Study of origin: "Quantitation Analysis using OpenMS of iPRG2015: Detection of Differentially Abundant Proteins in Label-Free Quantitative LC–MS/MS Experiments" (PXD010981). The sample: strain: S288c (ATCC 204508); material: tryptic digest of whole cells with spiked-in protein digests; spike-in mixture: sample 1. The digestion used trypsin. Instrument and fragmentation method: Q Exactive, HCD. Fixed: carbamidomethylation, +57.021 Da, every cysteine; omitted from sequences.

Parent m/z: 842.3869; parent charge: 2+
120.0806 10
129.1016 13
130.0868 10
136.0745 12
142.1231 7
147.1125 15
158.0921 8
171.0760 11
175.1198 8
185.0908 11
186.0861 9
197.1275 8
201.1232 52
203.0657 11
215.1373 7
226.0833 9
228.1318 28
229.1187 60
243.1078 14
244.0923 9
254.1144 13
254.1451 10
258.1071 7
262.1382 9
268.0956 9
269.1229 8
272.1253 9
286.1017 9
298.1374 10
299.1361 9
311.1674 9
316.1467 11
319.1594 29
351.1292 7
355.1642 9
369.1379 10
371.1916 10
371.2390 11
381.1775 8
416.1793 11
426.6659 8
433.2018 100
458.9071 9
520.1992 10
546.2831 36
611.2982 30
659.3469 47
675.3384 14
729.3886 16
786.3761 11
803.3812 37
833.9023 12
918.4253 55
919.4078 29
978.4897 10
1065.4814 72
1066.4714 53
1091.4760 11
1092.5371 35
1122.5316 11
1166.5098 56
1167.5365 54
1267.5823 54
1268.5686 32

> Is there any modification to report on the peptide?
No modification to report.

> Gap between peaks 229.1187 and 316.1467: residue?
The residue mass of serine (S) is 87.0320, which matches the gap of 87.0280.

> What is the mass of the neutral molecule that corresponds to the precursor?
Subtract 1.00728 from the m/z and multiply the result by 2: 1682.759 Da.

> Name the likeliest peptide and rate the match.
IDSTTTFDQEINGDK (confident, 99%)

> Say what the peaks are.
imm F: 120.0806
y1-H2O: 129.1016
y1-NH3: 130.0868
y1: 147.1125
a2: 201.1232
internal-DS: 203.0657
internal-IN: 228.1318
b2: 229.1187
internal-DQ: 244.0923
internal-QE: 258.1071
y2: 262.1382
b3-H2O: 298.1374
b3: 316.1467
y3: 319.1594
internal-QEI: 371.1916
y4-NH3: 416.1793
y4: 433.2018
internal-FDQE: 520.1992
y5: 546.2831
y6: 675.3384
y7-NH3: 786.3761
y7: 803.3812
y8: 918.4253
y9: 1065.4814
y10: 1166.5098
y11: 1267.5823

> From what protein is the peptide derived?
Kelch repeat-containing protein 1 (KEL1, P38853), residues 645 to 659.

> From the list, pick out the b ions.
b2 and b3.

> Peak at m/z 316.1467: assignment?
The signal at m/z 316.1467 is annotated b3: the first 3 residues (IDS), charge 1+.

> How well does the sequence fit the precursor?
Calculated m/z: 842.3890; error: -2.5 ppm.